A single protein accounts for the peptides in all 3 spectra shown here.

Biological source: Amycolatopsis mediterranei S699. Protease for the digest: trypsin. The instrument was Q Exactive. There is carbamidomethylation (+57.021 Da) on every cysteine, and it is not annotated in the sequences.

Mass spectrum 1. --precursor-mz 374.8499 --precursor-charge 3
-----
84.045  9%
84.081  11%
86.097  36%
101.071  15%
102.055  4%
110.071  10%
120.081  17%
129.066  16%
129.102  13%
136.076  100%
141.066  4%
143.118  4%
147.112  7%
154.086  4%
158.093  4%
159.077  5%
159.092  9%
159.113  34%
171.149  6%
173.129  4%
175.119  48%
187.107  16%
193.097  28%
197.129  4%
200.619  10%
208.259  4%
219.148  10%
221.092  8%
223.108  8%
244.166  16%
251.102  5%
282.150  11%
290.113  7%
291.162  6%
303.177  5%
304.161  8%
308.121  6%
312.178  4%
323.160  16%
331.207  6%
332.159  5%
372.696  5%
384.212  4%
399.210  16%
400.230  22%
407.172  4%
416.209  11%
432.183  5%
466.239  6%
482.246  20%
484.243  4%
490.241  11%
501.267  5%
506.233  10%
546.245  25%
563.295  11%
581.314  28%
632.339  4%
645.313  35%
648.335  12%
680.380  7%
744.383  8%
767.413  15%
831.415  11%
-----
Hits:
1. AGYSVVM(+15.99)SHR [99%]
Explained peaks: {"101.07": "a2", "110.07": "immonium H", "129.07": "b2", "136.08": "immonium Y", "158.09": "y1-NH3", "175.12": "y1", "290.11": "GYS-H2O internal", "291.16": "y5-CH4SO++", "308.12": "GYS internal", "312.18": "y2", "323.16": "y5++", "372.70": "y6++", "384.21": "y7-CH4SO++", "399.21": "y3", "416.21": "y7++", "482.25": "y4-CH4SO", "546.25": "y4", "581.31": "y5-CH4SO", "645.31": "y5", "680.38": "y6-CH4SO", "744.38": "y6", "767.41": "y7-CH4SO", "831.42": "y7"}

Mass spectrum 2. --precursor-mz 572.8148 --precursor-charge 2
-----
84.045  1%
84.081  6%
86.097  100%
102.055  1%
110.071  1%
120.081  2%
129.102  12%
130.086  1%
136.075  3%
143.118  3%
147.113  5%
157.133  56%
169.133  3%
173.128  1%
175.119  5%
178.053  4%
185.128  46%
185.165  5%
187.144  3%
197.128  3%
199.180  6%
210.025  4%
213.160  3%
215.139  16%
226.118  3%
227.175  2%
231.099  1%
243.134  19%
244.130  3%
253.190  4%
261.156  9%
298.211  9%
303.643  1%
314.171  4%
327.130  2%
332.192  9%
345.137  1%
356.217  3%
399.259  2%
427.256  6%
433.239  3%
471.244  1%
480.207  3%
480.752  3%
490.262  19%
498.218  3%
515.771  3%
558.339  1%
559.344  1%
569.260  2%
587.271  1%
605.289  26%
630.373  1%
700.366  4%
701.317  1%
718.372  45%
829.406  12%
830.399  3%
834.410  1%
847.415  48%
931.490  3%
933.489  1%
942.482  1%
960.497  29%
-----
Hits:
1. ALIELDGTANK [99%]
Explained peaks: {"84.05": "immonium E-H2O", "84.08": "immonium K-NH3", "86.10": "immonium L/I", "102.06": "immonium E", "129.10": "y1-H2O", "130.09": "y1-NH3", "147.11": "y1", "157.13": "a2", "185.13": "b2", "199.18": "LI-CO internal", "215.14": "IE-CO internal", "227.18": "LI internal", "243.13": "IE internal", "244.13": "y2-NH3", "261.16": "y2", "298.21": "b3", "332.19": "y3", "345.14": "DGTA internal", "356.22": "LIE internal", "399.26": "a4", "427.26": "b4", "433.24": "y4", "471.24": "IELD internal", "480.75": "y9++", "490.26": "y5", "605.29": "y6", "700.37": "y7-H2O", "718.37": "y7", "829.41": "y8-H2O", "847.42": "y8", "942.48": "y9-H2O", "960.50": "y9"}

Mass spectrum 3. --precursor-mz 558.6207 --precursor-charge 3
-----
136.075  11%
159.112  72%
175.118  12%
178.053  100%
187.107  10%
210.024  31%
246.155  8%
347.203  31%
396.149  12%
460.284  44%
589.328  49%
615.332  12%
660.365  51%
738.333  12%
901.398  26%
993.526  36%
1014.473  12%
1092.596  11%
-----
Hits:
1. SVEEHVGYLAELTAR [99%]
Explained peaks: {"136.08": "immonium Y", "159.11": "a2", "175.12": "y1", "187.11": "b2", "246.16": "y2", "347.20": "y3", "396.15": "EEH internal", "460.28": "y4", "589.33": "y5", "615.33": "y11++", "660.37": "y6", "738.33": "b7", "901.40": "b8", "993.53": "y9", "1014.47": "b9", "1092.60": "y10"}

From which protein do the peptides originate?
Enolase (eno, A0A9R0P5Q3).

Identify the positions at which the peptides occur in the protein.
ALIELDGTANK (93-103), SVEEHVGYLAELTAR (264-278), AGYSVVMSHR (357-366).

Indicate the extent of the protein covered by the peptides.
8% (36 of 427 residues).